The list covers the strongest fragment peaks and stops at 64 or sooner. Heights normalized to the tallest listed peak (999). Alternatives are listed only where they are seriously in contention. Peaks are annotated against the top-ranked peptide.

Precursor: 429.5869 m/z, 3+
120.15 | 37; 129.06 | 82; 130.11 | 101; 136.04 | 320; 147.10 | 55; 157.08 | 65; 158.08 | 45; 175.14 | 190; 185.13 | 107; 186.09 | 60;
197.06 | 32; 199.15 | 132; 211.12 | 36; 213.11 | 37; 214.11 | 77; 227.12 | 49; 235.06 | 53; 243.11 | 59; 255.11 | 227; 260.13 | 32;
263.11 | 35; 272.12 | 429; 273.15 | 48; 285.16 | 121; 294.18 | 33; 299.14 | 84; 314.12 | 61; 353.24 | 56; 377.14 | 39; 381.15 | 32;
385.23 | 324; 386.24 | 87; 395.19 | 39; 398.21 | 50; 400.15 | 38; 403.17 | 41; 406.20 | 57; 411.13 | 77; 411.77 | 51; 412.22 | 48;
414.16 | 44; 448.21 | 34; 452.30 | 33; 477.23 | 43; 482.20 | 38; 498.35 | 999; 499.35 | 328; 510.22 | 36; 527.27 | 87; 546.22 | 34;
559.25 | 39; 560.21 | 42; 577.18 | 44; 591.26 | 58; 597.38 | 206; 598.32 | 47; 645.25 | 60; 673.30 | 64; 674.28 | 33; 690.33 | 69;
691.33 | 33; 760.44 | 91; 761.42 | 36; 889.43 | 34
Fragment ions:
* 175.14 = y1
* 272.12 = y2
* 385.23 = y3
* 498.35 = y4
* 597.38 = y5
* 299.14 = y5^2+
* 760.44 = y6
* 889.43 = y7
* 214.11 = b2
* 285.16 = b3
* 398.21 = b4
* 527.27 = b5
* 690.33 = b6
* 395.19 = b7^2+
* 157.08 = y1-18
* 197.06 = b2-17
* 255.11 = y2-17 or b5-18^2+
* 136.04 = immonium Y
* 386.24 = y3 isotope
* 499.35 = y4 isotope
* 598.32 = y5 isotope
* 691.33 = b6 isotope
* 761.42 = y6 isotope
Possible sequences:
- VNALEYVLIPR (very strong)
Calculated monoisotopic mass: 1285.7394 Da
Error: -0.4 ppm
Explained intensity: 65%
Cleavages seen: 9 of 10
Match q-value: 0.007
Order not fixed by the main ion series: V1-N2

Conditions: Cleavage enzyme: trypsin. These are HCD spectra acquired on Orbitrap Fusion. The fragment scans are low resolution (about ±0.5 m/z).